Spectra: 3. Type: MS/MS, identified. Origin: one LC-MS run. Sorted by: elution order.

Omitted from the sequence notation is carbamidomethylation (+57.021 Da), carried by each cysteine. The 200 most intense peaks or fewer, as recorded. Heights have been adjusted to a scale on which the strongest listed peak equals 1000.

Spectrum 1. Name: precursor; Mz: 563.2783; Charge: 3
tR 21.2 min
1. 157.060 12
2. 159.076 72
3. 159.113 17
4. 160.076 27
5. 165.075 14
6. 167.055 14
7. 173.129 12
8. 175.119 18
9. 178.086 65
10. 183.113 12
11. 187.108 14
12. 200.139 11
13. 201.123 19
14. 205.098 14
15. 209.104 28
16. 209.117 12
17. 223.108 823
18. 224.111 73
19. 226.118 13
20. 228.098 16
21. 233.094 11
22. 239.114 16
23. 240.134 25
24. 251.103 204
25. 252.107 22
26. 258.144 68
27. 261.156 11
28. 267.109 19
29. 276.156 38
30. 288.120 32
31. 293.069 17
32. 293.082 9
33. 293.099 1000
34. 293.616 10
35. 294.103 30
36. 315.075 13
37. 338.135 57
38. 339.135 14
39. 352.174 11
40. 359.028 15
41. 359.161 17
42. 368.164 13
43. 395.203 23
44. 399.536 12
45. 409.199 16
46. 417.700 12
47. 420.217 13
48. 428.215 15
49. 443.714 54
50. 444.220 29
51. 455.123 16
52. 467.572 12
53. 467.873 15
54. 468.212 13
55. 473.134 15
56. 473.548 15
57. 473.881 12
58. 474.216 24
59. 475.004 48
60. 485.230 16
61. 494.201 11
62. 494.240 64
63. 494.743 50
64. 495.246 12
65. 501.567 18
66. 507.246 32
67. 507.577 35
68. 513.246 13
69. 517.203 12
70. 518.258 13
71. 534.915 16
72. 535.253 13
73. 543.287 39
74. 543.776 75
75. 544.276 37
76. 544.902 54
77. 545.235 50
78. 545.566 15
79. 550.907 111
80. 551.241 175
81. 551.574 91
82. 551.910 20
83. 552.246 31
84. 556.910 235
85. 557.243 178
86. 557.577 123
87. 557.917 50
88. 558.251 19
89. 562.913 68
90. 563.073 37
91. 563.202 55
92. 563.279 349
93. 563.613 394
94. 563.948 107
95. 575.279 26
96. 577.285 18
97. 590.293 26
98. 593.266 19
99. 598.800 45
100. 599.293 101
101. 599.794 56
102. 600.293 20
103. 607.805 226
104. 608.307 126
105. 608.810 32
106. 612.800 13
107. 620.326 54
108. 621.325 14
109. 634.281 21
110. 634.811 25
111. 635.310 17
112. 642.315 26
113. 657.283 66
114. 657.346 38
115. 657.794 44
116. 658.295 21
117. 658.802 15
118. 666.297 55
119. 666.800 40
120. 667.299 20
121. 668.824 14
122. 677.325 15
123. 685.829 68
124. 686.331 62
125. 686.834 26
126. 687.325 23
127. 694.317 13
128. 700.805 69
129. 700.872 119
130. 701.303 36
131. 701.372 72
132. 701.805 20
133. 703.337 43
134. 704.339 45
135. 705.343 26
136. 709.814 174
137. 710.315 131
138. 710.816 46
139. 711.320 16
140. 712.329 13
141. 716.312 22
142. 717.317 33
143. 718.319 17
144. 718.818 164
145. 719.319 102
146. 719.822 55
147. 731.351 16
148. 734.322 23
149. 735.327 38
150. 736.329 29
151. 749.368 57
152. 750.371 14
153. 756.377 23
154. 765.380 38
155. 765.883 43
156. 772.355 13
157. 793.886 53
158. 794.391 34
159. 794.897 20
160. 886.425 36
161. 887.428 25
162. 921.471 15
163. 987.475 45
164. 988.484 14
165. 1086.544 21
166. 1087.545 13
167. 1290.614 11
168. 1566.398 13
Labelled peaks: 175.119 y1; 395.203 y3; 276.156 y4++; 420.217 y6++; 543.287 y8++; 607.805 y9++; 657.346 y10++; 700.872 y11++; 467.572 y11+++; 765.380 y12++; 793.886 y13++; 159.076 b2; 288.120 b3; 474.216 b5; 921.471 y7-NH3; 598.800 y9-H2O++; 599.293 y9-NH3++; 756.377 y12-H2O++; 563.279 precursor+++; 563.613 precursor+++ isotope; 563.948 precursor+++ 2nd isotope; 599.794 y9-NH3++ isotope; 600.293 y9-NH3++ 2nd isotope; 608.307 y9++ isotope; 608.810 y9++ 2nd isotope; 701.372 y11++ isotope; 765.883 y12++ isotope; 794.391 y13++ isotope; 794.897 y13++ 2nd isotope
Peptide candidates:
- TGESVEFVCKRGYR [near certain, 99%]
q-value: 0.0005

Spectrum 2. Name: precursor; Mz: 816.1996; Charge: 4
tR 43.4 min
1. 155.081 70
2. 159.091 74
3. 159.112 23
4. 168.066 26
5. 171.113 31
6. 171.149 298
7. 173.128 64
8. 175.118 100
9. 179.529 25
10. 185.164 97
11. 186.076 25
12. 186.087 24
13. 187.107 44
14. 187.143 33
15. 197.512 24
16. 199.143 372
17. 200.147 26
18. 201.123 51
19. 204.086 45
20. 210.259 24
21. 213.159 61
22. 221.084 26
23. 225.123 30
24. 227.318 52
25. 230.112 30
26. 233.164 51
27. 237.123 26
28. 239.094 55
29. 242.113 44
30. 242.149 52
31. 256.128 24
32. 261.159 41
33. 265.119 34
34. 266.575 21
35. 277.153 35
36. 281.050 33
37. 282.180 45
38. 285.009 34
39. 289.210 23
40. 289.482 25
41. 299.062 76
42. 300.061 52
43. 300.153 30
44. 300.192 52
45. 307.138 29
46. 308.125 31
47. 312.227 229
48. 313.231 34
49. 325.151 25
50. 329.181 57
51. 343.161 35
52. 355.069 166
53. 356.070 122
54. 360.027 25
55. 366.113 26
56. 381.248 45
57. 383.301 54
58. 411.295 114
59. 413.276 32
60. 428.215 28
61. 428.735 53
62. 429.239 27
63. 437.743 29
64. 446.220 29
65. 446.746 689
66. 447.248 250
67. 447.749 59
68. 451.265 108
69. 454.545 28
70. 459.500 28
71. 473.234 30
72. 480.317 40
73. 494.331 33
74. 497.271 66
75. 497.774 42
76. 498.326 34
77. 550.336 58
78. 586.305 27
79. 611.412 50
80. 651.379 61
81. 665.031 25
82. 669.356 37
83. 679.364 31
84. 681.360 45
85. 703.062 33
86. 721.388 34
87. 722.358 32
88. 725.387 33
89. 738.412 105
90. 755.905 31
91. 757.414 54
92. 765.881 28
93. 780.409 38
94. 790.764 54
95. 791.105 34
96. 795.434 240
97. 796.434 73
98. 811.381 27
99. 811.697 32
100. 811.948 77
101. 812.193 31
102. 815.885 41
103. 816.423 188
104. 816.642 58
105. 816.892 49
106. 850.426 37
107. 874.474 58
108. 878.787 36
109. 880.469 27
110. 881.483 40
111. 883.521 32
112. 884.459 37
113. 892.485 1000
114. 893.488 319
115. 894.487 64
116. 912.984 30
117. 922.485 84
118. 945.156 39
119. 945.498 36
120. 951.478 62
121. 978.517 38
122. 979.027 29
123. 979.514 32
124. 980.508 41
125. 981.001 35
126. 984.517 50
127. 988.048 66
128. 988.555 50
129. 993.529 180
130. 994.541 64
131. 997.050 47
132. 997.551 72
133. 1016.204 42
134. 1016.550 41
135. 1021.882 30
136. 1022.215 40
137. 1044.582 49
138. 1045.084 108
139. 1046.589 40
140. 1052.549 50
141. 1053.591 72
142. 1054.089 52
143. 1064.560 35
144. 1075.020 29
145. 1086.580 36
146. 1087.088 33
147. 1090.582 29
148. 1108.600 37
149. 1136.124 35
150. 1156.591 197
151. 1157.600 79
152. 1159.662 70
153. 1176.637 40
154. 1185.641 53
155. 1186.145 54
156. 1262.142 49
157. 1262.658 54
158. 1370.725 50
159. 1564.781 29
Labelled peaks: 175.118 y1; 451.265 y3; 550.336 y4; 651.379 y5; 738.412 y6; 795.434 y7; 892.485 y8; 446.746 y8++; 993.529 y9; 497.271 y9++; 1156.591 y10; 1370.725 y12; 978.517 y17++; 1108.600 y19++; 884.459 y23+++; 1021.882 y27+++; 199.143 b2; 312.227 b3; 411.295 b4; 498.326 b5; 611.412 b6; 883.521 b9; 1046.589 b10; 1159.662 b11; 997.050 b18++; 1053.591 b19++; 1185.641 b21++; 721.388 y6-NH3; 874.474 y8-H2O; 437.743 y8-H2O++; 480.317 b5-H2O; 988.048 b18-H2O++; 1044.582 b19-H2O++; 1045.084 b19-NH3++; 1176.637 b21-H2O++; 171.149 a2; 383.301 a4; 811.697 precursor-H2O++++; 811.948 precursor-NH3++++; 155.081 int. PG; 159.112 int. VS-CO; 173.128 int. SL-CO; 185.164 int. VL-CO; 187.107 int. VS; 201.123 int. SL; 213.159 int. VL; 230.112 int. QT; 233.164 int. LF-CO; 237.123 int. YT-CO; 242.113 int. PGS; 242.149 int. LQ; 256.128 int. TPG; 261.159 int. LF; 265.119 int. YT; 277.153 int. YL; 282.180 int. LVS-H2O; 300.192 int. LVS; 308.125 int. SGY; 329.181 int. SLQ; 343.161 int. TPGS; 413.276 int. LVSL; 446.220 int. TDKT; 473.234 int. QTDK; 200.147 b2 isotope; 313.231 b3 isotope; 447.248 y8++ isotope; 447.749 y8++ 2nd isotope; 497.774 y9++ isotope; 796.434 y7 isotope; 812.193 precursor-NH3++++ isotope; 893.488 y8 isotope; 894.487 y8 2nd isotope; 979.027 y17++ isotope; 988.555 b18-H2O++ isotope; 997.551 b18++ isotope; 1022.215 y27+++ isotope; 1054.089 b19++ isotope; 1157.600 y10 isotope; 1186.145 b21++ isotope
Peptide candidates:
- VVLVSLQSGYLFIQTDKTIYTPGSTVLYR [near certain, 99%]
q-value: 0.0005

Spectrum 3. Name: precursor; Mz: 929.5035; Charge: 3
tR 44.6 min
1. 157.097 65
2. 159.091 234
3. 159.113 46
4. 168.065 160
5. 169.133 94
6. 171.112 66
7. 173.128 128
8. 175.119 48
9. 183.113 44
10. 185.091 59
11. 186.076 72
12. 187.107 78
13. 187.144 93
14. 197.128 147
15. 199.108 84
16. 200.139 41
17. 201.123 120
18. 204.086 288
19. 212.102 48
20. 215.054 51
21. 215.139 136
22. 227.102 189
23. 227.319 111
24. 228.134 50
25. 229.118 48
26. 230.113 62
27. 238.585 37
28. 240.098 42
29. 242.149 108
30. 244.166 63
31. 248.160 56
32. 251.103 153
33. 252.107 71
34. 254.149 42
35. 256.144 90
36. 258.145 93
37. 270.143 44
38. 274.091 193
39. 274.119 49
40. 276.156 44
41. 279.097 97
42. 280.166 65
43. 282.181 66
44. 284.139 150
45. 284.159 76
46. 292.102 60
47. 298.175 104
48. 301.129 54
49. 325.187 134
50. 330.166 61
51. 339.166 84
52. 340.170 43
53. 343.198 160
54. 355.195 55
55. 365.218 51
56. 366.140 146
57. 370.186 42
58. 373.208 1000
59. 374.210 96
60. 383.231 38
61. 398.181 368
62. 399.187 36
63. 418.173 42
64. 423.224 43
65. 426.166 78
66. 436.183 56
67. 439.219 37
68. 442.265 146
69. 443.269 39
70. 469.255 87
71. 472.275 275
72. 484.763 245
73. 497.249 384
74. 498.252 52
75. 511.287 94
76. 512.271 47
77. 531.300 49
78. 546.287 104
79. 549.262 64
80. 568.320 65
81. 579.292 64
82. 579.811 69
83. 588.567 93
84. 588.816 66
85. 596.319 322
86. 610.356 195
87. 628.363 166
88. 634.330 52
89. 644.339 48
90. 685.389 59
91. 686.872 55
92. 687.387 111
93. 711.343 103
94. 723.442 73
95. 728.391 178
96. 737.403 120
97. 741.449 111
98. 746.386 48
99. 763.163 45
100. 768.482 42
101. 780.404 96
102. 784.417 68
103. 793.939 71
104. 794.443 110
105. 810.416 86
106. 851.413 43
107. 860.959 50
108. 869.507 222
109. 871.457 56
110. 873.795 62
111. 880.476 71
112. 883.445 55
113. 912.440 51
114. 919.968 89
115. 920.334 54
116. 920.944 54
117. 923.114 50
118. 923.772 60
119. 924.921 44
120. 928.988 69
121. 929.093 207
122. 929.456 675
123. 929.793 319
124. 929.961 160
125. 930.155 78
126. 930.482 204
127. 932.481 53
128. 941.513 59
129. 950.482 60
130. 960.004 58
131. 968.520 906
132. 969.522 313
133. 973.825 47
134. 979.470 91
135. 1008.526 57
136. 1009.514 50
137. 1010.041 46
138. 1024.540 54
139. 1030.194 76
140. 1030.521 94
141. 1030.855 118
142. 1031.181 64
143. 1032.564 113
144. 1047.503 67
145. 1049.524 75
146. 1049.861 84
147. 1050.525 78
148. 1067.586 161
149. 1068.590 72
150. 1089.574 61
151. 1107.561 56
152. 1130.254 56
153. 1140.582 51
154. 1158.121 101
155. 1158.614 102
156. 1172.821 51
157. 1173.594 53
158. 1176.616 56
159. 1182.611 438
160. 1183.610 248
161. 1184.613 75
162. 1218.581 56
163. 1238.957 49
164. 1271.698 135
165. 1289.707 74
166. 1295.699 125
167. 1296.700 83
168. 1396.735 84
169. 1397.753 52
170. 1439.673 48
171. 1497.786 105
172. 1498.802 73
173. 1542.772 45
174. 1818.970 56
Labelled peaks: 276.156 y2; 373.208 y3; 187.107 y3++; 472.275 y4; 685.389 y6; 871.457 y7; 968.520 y8; 484.763 y8++; 1067.586 y9; 1182.611 y10; 1295.699 y11; 1396.735 y12; 1497.786 y13; 215.139 b2; 343.198 b3; 442.265 b4; 628.363 b6; 741.449 b7; 869.507 b8; 1032.564 b9; 1176.616 b11; 1289.707 b12; 1818.970 b17; 258.145 y2-H2O; 355.195 y3-H2O; 197.128 b2-H2O; 325.187 b3-H2O; 511.287 b5-H2O; 512.271 b5-NH3; 610.356 b6-H2O; 723.442 b7-H2O; 1271.698 b12-H2O; 187.144 a2; 173.128 int. SI-CO; 183.113 int. SI-H2O; 199.108 int. PE-CO; 200.139 int. QV-CO; 201.123 int. SI; 212.102 int. TQ-H2O; 227.102 int. PE; 228.134 int. QV; 229.118 int. ID; 230.113 int. TQ; 242.149 int. LQ; 256.144 int. PW-CO; 284.139 int. PW; 301.129 int. WN; 330.166 int. TID; 398.181 int. PWN; 436.183 int. QYGS; 497.249 int. VPWN; 596.319 int. PWNVV; 159.091 imm. W; 374.210 y3 isotope; 399.187 int. PWN isotope; 443.269 b4 isotope; 498.252 int. VPWN isotope; 969.522 y8 isotope; 1068.590 y9 isotope; 1183.610 y10 isotope; 1184.613 y10 2nd isotope; 1296.700 y11 isotope; 1498.802 y13 isotope
Peptide candidates:
- LTQVSVLQYGSITTIDVPWNVVPEK [near certain, 99%]
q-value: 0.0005

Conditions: Experimental condition: material: plasma. Protein cleavage by trypsin. Acquired with HCD fragmentation.